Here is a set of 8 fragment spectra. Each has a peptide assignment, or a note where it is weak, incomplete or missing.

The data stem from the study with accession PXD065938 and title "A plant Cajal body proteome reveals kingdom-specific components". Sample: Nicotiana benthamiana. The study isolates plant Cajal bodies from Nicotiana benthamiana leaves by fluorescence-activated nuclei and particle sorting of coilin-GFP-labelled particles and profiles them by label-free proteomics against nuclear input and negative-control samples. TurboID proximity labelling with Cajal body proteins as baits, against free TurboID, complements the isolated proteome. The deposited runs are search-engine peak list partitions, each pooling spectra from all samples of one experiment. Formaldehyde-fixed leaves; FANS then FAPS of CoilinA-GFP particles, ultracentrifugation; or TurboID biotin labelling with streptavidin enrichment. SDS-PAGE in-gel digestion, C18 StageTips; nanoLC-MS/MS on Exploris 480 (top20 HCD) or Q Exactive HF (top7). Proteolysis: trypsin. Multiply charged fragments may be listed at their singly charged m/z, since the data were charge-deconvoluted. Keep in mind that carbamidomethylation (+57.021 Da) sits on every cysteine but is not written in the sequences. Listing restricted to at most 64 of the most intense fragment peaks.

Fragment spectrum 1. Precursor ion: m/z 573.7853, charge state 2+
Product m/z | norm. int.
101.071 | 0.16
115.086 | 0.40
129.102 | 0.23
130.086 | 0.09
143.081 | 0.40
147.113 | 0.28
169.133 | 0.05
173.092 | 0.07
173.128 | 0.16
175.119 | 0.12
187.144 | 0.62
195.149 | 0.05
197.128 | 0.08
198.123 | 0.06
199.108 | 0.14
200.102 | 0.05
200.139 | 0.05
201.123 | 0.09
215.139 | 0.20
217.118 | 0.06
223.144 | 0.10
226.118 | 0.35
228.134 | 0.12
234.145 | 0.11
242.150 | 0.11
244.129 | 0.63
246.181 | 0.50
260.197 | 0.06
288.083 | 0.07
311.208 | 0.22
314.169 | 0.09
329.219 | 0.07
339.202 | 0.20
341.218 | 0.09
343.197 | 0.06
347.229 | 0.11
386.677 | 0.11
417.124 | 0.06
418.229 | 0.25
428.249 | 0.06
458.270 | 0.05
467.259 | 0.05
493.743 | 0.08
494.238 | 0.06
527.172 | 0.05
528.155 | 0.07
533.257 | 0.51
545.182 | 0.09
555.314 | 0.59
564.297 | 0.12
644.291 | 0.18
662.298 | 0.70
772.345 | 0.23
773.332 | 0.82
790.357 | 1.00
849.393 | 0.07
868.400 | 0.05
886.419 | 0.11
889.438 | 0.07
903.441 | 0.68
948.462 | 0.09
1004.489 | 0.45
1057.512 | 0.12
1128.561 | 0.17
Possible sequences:
* GVTVQEDGDVK (confidence 0.70)
Neutral mass: 1145.556 Da
Fragment matches: 147.11: y1, 246.18: y2, 418.23: y4, 533.26: y5, 662.30: y6, 790.36: y7, 130.09: y1-NH3, 343.20: y3-H2O, 644.29: y6-H2O, 772.35: y7-H2O, 773.33: y7-NH3, 386.68: y7-H2O++, 339.20: b4-H2O, 467.26: b5-H2O, 129.10: a2, 173.13: internal VT-CO, 200.14: internal VQ-CO, 201.12: internal VT, 228.13: internal VQ, 288.08: internal DGD, 417.12: internal EDGD, 428.25: internal VTVQ, 101.07: Q immonium

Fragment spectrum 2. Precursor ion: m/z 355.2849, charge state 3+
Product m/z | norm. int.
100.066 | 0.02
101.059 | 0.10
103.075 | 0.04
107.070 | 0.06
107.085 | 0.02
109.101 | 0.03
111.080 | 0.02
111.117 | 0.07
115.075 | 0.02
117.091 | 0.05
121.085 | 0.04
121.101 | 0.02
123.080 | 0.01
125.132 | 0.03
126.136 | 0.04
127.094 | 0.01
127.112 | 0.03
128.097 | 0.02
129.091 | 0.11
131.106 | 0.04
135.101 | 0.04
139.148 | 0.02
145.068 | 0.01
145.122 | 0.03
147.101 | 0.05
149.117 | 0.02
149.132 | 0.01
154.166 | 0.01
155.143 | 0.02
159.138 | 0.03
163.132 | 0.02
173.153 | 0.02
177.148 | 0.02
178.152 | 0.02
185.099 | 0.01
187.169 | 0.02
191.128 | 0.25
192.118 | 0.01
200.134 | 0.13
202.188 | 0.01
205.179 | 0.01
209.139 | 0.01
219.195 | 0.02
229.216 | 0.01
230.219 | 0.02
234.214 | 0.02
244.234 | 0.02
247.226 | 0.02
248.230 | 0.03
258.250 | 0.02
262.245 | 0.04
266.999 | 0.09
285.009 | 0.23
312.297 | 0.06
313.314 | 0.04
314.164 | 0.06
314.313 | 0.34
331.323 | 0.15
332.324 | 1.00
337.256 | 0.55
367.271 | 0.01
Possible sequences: no confident match
Neutral mass: 1062.833 Da

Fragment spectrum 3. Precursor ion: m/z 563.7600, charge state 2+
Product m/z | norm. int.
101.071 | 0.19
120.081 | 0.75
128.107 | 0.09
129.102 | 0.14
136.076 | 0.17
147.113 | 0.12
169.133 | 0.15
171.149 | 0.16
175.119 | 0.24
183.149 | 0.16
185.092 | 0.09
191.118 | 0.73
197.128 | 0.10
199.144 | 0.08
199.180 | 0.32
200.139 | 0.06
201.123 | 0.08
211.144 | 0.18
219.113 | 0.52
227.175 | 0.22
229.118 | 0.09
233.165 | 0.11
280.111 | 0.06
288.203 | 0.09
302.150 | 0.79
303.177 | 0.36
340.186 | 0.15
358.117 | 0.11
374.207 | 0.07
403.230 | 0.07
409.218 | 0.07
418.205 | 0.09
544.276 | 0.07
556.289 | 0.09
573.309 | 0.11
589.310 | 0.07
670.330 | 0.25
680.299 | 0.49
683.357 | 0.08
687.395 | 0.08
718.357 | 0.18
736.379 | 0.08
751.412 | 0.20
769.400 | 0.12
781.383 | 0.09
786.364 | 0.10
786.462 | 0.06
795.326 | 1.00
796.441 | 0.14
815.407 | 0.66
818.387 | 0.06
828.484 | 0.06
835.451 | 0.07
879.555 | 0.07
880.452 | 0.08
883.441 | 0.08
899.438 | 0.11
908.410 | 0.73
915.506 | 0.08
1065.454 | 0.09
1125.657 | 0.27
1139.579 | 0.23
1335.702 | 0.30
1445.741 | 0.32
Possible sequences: unidentified
Neutral mass: 1125.505 Da

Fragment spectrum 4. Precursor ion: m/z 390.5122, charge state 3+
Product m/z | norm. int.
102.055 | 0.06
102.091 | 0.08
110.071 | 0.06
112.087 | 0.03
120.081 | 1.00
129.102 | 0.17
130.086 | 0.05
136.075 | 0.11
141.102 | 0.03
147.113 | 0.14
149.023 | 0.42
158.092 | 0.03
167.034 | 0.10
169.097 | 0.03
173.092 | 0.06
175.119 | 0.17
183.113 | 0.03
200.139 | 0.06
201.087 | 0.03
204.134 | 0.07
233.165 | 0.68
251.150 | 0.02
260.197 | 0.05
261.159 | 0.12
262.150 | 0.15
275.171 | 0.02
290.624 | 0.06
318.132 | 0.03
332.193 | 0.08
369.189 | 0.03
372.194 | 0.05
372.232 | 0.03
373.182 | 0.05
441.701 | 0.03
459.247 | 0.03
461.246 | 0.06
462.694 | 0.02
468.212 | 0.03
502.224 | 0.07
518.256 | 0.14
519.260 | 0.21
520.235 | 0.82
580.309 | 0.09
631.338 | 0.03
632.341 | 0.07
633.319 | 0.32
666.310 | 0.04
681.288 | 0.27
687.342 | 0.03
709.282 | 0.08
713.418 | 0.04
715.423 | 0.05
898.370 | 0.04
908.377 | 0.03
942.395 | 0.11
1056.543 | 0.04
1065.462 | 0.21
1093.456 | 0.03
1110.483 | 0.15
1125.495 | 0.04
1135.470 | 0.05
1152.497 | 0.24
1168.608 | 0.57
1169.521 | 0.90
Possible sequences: unknown
Neutral mass: 1168.515 Da

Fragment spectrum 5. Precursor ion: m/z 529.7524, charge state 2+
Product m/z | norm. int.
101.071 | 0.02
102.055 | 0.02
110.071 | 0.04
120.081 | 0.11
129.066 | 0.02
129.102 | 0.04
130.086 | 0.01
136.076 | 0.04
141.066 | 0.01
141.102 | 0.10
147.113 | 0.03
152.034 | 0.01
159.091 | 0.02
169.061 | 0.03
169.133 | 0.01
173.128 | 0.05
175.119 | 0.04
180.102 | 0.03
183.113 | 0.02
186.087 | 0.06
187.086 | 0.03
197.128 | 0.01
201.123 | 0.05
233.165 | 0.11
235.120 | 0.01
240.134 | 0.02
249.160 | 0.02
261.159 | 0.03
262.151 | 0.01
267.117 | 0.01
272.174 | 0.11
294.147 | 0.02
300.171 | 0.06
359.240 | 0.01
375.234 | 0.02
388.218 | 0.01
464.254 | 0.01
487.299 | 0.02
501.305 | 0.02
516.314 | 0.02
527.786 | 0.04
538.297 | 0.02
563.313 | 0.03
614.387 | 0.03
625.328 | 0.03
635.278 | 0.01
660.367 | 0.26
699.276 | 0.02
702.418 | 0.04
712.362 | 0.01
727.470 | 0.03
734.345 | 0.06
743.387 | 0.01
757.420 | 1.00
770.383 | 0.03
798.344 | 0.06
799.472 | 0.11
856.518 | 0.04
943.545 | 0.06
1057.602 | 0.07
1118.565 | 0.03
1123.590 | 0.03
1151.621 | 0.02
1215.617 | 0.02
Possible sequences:
* FIVDDFM(ox)R (confidence 0.35)
Neutral mass: 1057.490 Da
Fragment matches: 175.12: y1, 699.28: y5, 798.34: y6, 261.16: b2, 635.28: y5-CH4SO, 734.35: y6-CH4SO, 233.17: a2, 120.08: F immonium

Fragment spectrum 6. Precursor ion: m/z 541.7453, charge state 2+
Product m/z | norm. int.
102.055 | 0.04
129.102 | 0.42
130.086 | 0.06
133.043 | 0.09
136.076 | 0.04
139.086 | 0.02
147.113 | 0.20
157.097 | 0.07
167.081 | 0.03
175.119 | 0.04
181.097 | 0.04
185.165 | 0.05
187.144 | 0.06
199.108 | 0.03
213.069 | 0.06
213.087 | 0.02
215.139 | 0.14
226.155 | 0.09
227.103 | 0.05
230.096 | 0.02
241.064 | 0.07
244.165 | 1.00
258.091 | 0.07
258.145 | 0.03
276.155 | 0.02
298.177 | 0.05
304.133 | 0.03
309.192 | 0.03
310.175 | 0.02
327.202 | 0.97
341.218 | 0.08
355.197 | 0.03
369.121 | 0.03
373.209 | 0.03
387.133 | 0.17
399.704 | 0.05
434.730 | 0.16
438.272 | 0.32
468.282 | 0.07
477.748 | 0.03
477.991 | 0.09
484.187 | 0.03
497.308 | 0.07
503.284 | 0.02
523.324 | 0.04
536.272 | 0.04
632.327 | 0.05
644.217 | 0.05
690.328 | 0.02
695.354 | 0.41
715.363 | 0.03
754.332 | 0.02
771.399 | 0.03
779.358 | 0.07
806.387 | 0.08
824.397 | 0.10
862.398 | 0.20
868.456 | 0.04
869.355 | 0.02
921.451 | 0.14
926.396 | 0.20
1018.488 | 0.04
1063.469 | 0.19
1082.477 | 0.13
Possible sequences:
* GVM(ox)M(ox)ENIEK (confidence 0.85)
Mods: oxidation on M3 and oxidation on M4 | Precursor error: -2.2 ppm | Backbone bonds with an ion: 6 of 8 | Neutral mass: 1081.476 Da
Fragment matches: 147.11: y1, 276.16: y2, 503.28: y4, 632.33: y5, 779.36: y6, 926.40: y7, 157.10: b2, 304.13: b3, 130.09: y1-NH3, 258.15: y2-H2O, 715.36: y6-CH4SO, 862.40: y7-CH4SO, 139.09: b2-H2O, 129.10: a2, 102.06: E immonium

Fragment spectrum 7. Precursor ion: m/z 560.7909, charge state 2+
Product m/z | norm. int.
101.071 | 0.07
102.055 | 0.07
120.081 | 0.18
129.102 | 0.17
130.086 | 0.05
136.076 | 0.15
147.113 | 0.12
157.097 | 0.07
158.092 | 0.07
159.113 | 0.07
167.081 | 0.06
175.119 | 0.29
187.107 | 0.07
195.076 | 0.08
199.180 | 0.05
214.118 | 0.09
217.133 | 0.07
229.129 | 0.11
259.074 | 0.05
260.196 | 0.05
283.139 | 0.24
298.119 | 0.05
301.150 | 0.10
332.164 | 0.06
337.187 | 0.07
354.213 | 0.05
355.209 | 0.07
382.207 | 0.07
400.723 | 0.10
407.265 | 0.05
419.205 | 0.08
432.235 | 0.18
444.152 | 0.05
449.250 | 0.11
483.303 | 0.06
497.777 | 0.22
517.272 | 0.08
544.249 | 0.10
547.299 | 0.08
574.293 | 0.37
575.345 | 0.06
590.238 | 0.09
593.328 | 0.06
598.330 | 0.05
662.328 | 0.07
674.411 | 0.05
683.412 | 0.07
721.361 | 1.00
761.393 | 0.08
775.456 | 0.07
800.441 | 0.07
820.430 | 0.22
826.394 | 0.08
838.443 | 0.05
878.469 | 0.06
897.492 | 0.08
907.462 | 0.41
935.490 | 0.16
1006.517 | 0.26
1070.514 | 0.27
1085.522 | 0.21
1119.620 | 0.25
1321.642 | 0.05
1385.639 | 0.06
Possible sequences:
* ESETVDSLLK (confidence 0.90)
Mods: none | Precursor error: +1.2 ppm | Backbone bonds with an ion: 5 of 9 | Neutral mass: 1119.567 Da
Fragment matches: 147.11: y1, 260.20: y2, 575.35: y5, 674.41: y6, 775.46: y7, 129.10: y1-H2O, 130.09: y1-NH3, 102.06: a1

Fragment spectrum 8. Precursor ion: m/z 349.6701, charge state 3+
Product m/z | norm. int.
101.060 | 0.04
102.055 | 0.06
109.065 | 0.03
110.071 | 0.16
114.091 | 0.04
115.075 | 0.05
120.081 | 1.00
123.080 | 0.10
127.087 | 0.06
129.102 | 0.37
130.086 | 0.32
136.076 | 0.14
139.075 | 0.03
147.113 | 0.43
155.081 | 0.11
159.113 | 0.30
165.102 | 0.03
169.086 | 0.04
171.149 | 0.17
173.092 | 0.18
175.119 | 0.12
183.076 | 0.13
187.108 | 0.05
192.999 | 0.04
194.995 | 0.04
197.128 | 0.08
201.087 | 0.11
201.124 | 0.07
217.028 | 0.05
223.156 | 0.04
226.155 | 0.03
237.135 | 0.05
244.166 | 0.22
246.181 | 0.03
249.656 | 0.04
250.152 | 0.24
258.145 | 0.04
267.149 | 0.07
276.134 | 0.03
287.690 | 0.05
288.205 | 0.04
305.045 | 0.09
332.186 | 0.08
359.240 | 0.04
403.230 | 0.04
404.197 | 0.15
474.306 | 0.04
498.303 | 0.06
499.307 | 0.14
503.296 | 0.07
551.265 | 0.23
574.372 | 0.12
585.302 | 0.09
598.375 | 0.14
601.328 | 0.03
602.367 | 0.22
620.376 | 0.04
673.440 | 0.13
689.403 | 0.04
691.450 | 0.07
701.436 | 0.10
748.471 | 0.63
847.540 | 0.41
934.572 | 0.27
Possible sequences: not identified
Neutral mass: 1045.988 Da